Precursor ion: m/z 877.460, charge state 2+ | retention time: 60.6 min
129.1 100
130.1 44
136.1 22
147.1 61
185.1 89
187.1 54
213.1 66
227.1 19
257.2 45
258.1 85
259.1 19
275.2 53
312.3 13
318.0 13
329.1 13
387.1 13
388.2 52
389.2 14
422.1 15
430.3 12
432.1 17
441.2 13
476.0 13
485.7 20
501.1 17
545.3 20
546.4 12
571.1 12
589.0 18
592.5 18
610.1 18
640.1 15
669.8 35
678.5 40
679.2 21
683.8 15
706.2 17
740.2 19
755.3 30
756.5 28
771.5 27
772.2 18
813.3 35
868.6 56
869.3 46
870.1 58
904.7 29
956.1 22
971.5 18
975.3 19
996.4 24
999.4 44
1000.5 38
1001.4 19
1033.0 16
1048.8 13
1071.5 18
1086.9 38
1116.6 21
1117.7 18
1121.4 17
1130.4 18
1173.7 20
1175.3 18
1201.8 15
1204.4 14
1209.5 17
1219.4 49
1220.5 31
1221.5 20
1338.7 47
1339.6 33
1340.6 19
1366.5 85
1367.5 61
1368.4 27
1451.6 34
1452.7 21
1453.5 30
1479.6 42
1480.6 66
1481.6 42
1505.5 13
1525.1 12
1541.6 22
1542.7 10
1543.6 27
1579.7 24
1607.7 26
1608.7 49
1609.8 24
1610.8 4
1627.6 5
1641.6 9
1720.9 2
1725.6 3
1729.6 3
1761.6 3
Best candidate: IVADSIRDEYGFLQK - 99%
Chemical formula: C79H124N20O25; Calculated mass: 1752.9046 Da; Backbone bonds with an ion: 8 of 14; Observed mass: 1752.905 Da; Stretches of unproven order: I1-V2, A3-D4, S5-R7, D8-Y10
Peaks accounted for: 136.1 (imm Y) | 147.1 (y1) | 185.1 (a2) | 213.1 (b2) | 257.2 (y2-H2O) | 275.2 (y2) | 388.2 (y3) | 389.2 (y3+i) | 571.1 (a6) | 592.5 (y5) | 678.5 (y11(2+)) | 683.8 (b12(2+)) | 755.3 (y6 or b7) | 771.5 (y13(2+)) | 868.6 (precursor-H2O(2+)) | 869.3 (precursor-NH3(2+)) | 999.4 (y8) | 1219.4 (b11) | 1220.5 (b11+i) | 1366.5 (b12) | 1367.5 (b12+i) | 1479.6 (b13) | 1541.6 (y13) | 1542.7 (y13+i) | 1607.7 (b14)

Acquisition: The sample was sourced from Xenopus laevis. The sample: material: egg extract; extract: biotinylated H3.3 N-terminal tail peptide pull-down, streptavidin beads. Enzyme: trypsin. MS/MS on Orbitrap Fusion, fragmentation by HCD. Fragment masses are of low resolution, good to about 0.5 m/z.